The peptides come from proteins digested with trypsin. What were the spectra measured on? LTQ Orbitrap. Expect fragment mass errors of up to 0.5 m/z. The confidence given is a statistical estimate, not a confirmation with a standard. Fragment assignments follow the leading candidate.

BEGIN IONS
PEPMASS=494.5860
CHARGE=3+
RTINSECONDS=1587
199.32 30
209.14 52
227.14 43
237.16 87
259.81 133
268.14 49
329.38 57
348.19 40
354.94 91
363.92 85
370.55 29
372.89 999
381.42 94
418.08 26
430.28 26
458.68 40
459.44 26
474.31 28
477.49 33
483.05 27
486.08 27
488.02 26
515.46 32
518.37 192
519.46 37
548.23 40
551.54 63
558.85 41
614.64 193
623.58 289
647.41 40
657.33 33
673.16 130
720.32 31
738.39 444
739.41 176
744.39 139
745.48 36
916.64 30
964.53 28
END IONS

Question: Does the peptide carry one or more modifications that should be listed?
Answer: Yes, specifically a heavy SILAC label on R13.

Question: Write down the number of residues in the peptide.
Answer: It has 13 residues.

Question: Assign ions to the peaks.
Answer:
* 268.14 = y2+
* 381.42 = y3+
* 518.37 = y4+
* 259.81 = y4++
* 647.41 = y5+
* 744.39 = y6+
* 372.89 = y6++
* 430.28 = y7++
* 916.64 = y8+
* 458.68 = y8++
* 515.46 = y9++
* 558.85 = y10++
* 623.58 = y11++
* 673.16 = y12++
* 237.16 = b2+
* 227.14 = b4++
* 738.39 = b7+
* 964.53 = b9+
* 551.54 = b10++
* 363.92 = y6-H2O++
* 614.64 = y11-H2O++
* 348.19 = b3-H2O+
* 209.14 = a2+
* 519.46 = y4+ iso1
* 739.41 = b7+ iso1
* 745.48 = y6+ iso1

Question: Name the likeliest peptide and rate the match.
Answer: HVESIGDPEHISR[Label:13C(6)] - 99%

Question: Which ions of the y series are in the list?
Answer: y2, y3, y4, y5, y6, y7, y8, y9, y10, y11 and y12.